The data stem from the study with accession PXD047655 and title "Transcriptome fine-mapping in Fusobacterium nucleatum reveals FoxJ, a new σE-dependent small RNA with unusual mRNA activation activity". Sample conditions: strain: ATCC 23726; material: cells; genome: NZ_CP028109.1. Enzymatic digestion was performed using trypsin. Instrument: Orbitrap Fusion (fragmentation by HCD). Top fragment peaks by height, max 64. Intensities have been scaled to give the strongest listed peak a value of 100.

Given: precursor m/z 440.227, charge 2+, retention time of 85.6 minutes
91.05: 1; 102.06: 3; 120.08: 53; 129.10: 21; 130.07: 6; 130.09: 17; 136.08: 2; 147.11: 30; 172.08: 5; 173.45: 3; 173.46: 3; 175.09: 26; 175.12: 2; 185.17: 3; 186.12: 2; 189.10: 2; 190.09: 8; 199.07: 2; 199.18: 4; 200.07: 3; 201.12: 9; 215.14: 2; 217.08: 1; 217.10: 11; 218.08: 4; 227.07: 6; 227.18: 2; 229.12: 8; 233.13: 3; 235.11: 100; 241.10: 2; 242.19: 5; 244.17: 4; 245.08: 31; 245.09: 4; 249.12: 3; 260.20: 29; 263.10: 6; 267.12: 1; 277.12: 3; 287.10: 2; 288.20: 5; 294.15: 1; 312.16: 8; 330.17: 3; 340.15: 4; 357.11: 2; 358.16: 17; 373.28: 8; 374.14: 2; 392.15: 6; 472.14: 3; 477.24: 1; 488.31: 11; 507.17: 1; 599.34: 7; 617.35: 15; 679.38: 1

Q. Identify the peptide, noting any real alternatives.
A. DFEDILK, probability 99%

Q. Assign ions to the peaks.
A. {"a2": 235.11, "imm(F)": 120.08, "internal-ED": 245.08, "y1": 147.11, "y2": 260.20, "y1-H2O": 129.10, "internal-EDI": 358.16, "y1-NH3": 130.09, "y5": 617.35, "y4": 488.31, "internal-DI-CO": 201.12, "internal-DI": 229.12, "y3": 373.28, "y5-H2O": 599.34, "internal-ED-H2O": 227.07, "b3": 392.15, "b2": 263.10, "y2-H2O": 242.19, "b2-H2O": 245.09, "internal-IL-CO": 199.18, "internal-EDI-H2O": 340.15, "internal-FE-CO": 249.12, "imm(E)": 102.06, "internal-FE": 277.12, "internal-IL": 227.18, "b3-H2O": 374.14, "internal-ED-CO": 217.08, "b4": 507.17}

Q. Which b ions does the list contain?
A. b2, b3 and b4.

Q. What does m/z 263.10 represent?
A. Assignment for m/z 263.10: b2, i.e. the first 2 residues (DF), charge 1+.